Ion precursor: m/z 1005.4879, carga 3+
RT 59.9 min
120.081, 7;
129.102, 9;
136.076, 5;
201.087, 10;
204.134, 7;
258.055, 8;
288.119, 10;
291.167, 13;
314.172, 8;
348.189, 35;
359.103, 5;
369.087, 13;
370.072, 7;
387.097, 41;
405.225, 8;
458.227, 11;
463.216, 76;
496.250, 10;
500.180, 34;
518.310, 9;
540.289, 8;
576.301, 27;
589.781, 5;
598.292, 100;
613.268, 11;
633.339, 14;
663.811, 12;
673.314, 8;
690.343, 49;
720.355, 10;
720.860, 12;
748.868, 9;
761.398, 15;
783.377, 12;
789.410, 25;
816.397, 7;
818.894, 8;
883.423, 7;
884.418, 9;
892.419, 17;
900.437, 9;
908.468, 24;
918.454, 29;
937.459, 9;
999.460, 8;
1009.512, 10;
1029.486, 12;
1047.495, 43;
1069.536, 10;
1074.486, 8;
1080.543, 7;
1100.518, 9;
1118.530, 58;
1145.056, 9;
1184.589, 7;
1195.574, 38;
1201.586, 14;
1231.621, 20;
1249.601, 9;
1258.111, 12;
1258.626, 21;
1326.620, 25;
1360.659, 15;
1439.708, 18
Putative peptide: PVAHIDQFTADMLGSAELAEEVNLN(deam)GSGK
Confidence: 0.99
Modified residues: deamidation on N25
Intensity explained: 76%
Backbone bonds with an ion: 23 of 28
Residues the ladder does not order: P1-H4, S15-A16, G28-K29
Identified fragments:
Imm-F: 120.081
y1-H2O: 129.102
int(AE): 201.087
y2: 204.134
int(TAD): 288.119
y3: 291.167
int(AEL): 314.172
y4: 348.189
b4: 405.225
y5: 463.216
b9-H2O^2+: 496.250
b5: 518.310
y6: 576.301
b11-NH3^2+: 589.781
b11^2+: 598.292
b6: 633.339
b12^2+: 663.811
y7-NH3: 673.314
y7: 690.343
b13^2+: 720.355
b13^2+ isotope: 720.860
b14^2+: 748.868
b7: 761.398
b15-H2O^2+: 783.377
y8: 789.410
b16-H2O^2+: 818.894
b17-H2O^2+: 883.423
b17^2+: 892.419
y9-H2O: 900.437
b8: 908.468
y9: 918.454
b9: 1009.512
y10-H2O: 1029.486
y10: 1047.495
b10: 1080.543
y11-H2O: 1100.518
y11: 1118.530
b11: 1195.574
y12: 1231.621
b12: 1326.620
y13: 1360.659
b13: 1439.708

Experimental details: The analysed material came from Homo sapiens. Digestion protease: trypsin. Tandem mass spectra were obtained by HCD.